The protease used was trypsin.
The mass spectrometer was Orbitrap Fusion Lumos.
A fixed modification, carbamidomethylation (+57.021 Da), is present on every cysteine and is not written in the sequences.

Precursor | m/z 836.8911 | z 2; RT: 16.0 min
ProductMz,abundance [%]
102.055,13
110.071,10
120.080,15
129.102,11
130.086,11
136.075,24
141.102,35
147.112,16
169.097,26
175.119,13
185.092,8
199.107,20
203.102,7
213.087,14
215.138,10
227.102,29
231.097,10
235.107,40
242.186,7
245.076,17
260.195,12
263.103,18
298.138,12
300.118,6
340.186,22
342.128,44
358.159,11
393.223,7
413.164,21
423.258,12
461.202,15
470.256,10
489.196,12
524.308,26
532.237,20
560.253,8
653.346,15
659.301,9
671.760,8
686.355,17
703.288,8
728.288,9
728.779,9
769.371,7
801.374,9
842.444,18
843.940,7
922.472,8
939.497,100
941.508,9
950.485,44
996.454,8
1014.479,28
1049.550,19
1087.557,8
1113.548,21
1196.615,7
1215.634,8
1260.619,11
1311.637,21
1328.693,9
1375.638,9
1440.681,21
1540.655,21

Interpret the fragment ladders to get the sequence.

From precursor m/z 836.8911 and charge 2+, the neutral mass comes to 1671.768 Da.

y ions read from the C-terminal end; the starting point is water plus a proton (19.018):
y1 147.112: +128.094 = K
y2 260.195: +113.083 = L/I
y3 423.258: +163.063 = Y
y4 524.308: +101.050 = T
y5 653.346: +129.038 = E
y(n) 1014.479: +361.133 = a gap, not read here
y(n) 1113.548: +99.069 = V
y(n) 1260.619: +147.071 = F
y(n) 1375.638: +115.019 = D
Whole peptide (MH+) minus the last y ion: 297.14 = a gap, not read here

b series, N-terminal residue first, counted from a proton (1.007):
b2 169.097: +168.090 = a gap that fits A + P (order open)
b3 298.138: +129.041 = E
b4 413.164: +115.026 = D
b6 659.301: +246.137 = a gap that fits F + V (order open)

Putting the steps together: [168.090]EDFV[361.133]ETYLK. This is not a full sequence. Leu and Ile weigh the same, so both are written L.

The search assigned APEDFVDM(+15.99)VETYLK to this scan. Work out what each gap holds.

168.090 Da is AP, whose residues add up to 168.090.
361.133 Da is DM(+15.99)V, whose residues add up to 361.131.
Calculated mass 1671.770 Da; observed 1671.768 Da.

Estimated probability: 0.99
Fragment assignments: Imm-E at 102.055, Imm-F at 120.080, y1-H2O at 129.102, y1-NH3 at 130.086, Imm-Y at 136.075, a2 at 141.102, y1 at 147.112, b2 at 169.097, y2-H2O at 242.186, y2 at 260.195, b3 at 298.138, int. PED at 342.128, b4 at 413.164, y3 at 423.258, int. VDM(+15.99)V at 461.202, int. PEDF at 489.196, y4 at 524.308, y5 at 653.346, b6 at 659.301, int. PEDFVD at 703.288, y13-CH4SO^2+ at 769.371, y13^2+ at 801.374, y8-CH4SO at 950.485, y8 at 1014.479, y9-CH4SO at 1049.550, y9 at 1113.548, y10-CH4SO at 1196.615, y10 at 1260.619, y11-CH4SO at 1311.637, y11 at 1375.638, y12-CH4SO at 1440.681